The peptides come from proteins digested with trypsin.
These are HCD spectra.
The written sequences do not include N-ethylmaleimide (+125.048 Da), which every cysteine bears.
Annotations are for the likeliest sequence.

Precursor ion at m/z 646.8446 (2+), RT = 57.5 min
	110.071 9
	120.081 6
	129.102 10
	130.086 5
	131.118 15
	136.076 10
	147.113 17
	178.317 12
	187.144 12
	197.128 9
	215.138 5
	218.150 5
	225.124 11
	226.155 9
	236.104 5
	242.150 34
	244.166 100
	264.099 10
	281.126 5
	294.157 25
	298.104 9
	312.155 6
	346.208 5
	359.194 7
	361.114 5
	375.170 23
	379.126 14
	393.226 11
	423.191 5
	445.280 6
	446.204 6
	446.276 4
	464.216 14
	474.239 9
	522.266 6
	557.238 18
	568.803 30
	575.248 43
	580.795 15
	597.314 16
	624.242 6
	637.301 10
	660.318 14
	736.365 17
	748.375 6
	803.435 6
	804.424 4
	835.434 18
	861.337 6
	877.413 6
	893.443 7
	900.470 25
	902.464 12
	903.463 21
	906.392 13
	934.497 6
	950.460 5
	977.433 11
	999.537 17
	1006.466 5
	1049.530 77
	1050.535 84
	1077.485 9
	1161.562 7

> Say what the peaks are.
{"110.071": "imm. H", "129.102": "a(2)", "130.086": "y(1)-NH3", "147.113": "y(1)", "226.155": "y(2)-H2O", "244.166": "y(2)", "294.157": "b(3)", "312.155": "VDP internal", "359.194": "y(3)", "393.226": "b(4)", "522.266": "b(5)", "568.803": "y(10)(2+)", "597.314": "y(11)(2+)", "637.301": "b(6)", "736.365": "b(7)", "835.434": "b(8)", "900.470": "y(8)", "934.497": "b(9)", "999.537": "y(9)", "1049.530": "b(10)", "1050.535": "b(10) isotope"}

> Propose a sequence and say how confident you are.
1) VGHVEDVVVDPK (almost certain, 99%)

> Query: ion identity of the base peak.
The annotation at m/z 244.166 is y(2), which stands for the last 2 residues (PK), charge 1+.